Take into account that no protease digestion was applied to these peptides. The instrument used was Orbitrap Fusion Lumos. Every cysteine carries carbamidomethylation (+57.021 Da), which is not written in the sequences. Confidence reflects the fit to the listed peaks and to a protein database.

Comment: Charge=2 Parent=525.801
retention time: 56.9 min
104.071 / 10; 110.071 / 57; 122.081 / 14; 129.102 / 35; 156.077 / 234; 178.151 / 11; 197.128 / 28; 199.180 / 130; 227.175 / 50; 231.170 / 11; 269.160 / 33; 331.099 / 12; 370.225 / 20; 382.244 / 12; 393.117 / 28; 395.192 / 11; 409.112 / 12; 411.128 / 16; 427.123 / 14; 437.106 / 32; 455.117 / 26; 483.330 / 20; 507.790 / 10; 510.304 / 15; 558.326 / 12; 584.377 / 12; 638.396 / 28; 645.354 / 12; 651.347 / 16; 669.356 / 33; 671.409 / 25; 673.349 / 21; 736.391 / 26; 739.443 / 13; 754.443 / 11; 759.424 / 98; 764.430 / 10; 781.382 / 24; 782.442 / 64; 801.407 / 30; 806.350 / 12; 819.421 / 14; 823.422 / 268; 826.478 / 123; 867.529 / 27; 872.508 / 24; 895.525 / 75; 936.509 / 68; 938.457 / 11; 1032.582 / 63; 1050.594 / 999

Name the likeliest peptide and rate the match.
[-17.0265]-QISTKQLLH - 99%

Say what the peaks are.
mz,ion
110.071,immonium H
156.077,y1
197.128,a2
269.160,y2
370.225,y6(2+)
382.244,y3
395.192,b4-H2O
483.330,int KQLL
510.304,y4
638.396,y5
651.347,b6-H2O
669.356,b6
739.443,y6
754.443,a7
764.430,b7-H2O
782.442,b7
826.478,y7
867.529,a8
895.525,b8
1050.594,precursor

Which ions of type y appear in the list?
y1, y2, y3, y4, y5, y6 and y7.